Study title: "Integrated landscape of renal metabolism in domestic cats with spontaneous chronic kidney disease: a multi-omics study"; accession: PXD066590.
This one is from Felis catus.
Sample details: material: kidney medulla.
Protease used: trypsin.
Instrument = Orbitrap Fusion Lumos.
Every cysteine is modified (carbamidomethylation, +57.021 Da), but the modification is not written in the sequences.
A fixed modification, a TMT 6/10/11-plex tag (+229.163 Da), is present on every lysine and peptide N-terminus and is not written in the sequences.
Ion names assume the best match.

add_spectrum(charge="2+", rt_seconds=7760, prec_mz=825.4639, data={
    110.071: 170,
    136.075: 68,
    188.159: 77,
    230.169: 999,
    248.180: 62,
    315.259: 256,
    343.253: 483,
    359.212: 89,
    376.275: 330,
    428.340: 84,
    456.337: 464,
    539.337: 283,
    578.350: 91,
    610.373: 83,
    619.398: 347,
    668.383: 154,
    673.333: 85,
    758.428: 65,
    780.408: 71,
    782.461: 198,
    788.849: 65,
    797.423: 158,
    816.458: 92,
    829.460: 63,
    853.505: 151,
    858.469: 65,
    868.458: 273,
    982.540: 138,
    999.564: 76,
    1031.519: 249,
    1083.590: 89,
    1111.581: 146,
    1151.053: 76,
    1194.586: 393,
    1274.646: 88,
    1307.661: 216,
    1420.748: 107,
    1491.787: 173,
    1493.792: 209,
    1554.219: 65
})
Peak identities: 376.275 y1 | 539.337 y2 | 668.383 y3 | 797.423 y4 | 868.458 y5 | 1031.519 y6 | 1194.586 y7 | 1307.661 y8 | 343.253 b1 | 456.337 b2 | 619.398 b3 | 782.461 b4 | 853.505 b5 | 982.540 b6 | 1111.581 b7 | 1274.646 b8 | 315.259 a1 | 428.340 a2 | 1083.590 a7 | 816.458 precursor-H2O 2+ | 136.075 immonium Y | 230.169 cleaved tag
Plausible peptides:
* LLYYAEEYK 99%
Mods: only the fixed ones
Theoretical neutral mass: 1648.9118 Da
Precursor mass error: +0.9 ppm
Share of listed intensity explained: 77%
Bonds covered: 8 of 8
Protein match: Albumin (ALB, P49064)
Location: 178-186
Species: Felis catus
Precursor neutral mass: 1648.913 Da
Specificity: one end was not made by the enzyme
Residues whose order the peaks leave open: none